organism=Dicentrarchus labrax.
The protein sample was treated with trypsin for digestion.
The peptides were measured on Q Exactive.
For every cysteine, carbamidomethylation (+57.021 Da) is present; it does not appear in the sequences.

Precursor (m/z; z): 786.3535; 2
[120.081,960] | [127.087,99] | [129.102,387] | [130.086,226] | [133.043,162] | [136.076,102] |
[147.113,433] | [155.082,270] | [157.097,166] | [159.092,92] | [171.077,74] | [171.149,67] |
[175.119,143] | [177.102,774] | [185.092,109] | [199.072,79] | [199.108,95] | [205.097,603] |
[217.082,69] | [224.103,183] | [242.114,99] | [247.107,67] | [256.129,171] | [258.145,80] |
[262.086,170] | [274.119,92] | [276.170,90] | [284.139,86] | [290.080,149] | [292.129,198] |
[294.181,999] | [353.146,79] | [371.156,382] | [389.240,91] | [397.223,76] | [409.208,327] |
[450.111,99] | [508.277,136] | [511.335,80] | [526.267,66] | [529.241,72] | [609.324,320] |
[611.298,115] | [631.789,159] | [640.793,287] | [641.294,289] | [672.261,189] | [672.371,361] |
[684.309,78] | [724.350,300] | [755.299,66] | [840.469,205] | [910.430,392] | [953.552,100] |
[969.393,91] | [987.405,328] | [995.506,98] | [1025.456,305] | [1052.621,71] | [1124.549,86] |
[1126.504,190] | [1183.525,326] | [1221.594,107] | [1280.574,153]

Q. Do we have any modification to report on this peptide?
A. No, there is none to report.

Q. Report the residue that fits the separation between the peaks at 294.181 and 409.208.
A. The residue matching the gap of 115.027 is aspartate (D), residue mass 115.027.

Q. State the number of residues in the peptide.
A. 14 amino acid residues.

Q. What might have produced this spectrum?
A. GFSPGTDWDTVDFK
Posterior probability: 0.99
Also possible: n/a

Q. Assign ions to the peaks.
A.
F immonium 120.081
internal PG-CO 127.087
y1-H2O 129.102
y1-NH3 130.086
y1 147.113
internal PG 155.082
internal SP-CO 157.097
W immonium 159.092
a2 177.102
internal SP 185.092
internal TD-H2O 199.072
b2 205.097
internal TD 217.082
internal SPG-H2O 224.103
internal SPG 242.114
internal PGT 256.129
b3-H2O 274.119
y2-H2O 276.170
b3 292.129
y2 294.181
internal PGTD 371.156
y3 409.208
y4 508.277
b6-H2O 529.241
y5 609.324
y11-H2O(2+) 631.789
y11(2+) 640.793
y11(2+) isotope 641.294
internal PGTDWD 672.261
y12(2+) 684.309
y6 724.350
y7 910.430
y8 1025.456
y9 1126.504
y10 1183.525
y11 1280.574

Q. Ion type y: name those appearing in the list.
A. y1, y2, y3, y4, y5, y6, y7, y8, y9, y10, y11 and y12.